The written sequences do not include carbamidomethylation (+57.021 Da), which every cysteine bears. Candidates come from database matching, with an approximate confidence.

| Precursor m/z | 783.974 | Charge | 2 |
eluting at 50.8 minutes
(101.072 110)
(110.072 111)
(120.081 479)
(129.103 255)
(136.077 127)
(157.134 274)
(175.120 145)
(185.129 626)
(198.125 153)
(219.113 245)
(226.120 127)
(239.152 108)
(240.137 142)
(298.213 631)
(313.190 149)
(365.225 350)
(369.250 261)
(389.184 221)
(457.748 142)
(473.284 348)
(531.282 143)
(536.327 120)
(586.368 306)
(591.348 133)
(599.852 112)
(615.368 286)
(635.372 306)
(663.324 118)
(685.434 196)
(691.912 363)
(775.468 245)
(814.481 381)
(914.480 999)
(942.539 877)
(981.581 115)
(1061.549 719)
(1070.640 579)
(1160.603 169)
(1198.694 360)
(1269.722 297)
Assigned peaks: 175.120: y1 +R, 473.284: y4 +GQL, 586.368: y5 +L, 685.434: y6 +V, 814.481: y7 +E, 942.539: y8 +Q, 1070.640: y9 +K, 1198.694: y10 +Q, 599.852: y10 2+, 1269.722: y11 +A, 635.372: y11 2+, 691.912: y12 2+ +L, 185.129: b2 +AL, 298.213: b3 +L, 369.250: b4 +A, 981.581: b9, 157.134: a2, 775.468: precursor-NH3 2+, 313.190: internal-LAQ, 101.072: immonium Q
Best hit: ALLAQKQEVLGQLR
ID confidence: 99%
Other contenders: nothing close
Modified residues: none | Monoisotopic mass: 1565.9253 Da | Backbone bonds with an ion: 10 of 13 | Source protein: E3 ubiquitin-protein ligase TRIM56 (TRIM56, Q9BRZ2) | Location: 265-278

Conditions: The sample is from Homo sapiens. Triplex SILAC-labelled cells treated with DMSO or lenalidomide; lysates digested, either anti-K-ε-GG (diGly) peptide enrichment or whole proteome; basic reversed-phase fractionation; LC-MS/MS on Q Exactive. Conditions of this sample: extract: whole proteome; method: triplex SILAC (light/medium/heavy), basic reversed-phase fractionation, Q Exactive; silac mix: light DMSO, medium lenalidomide 1 uM, heavy lenalidomide 10 uM; fraction: 12. Proteolytic enzyme: trypsin. Precursor fragmentation: HCD.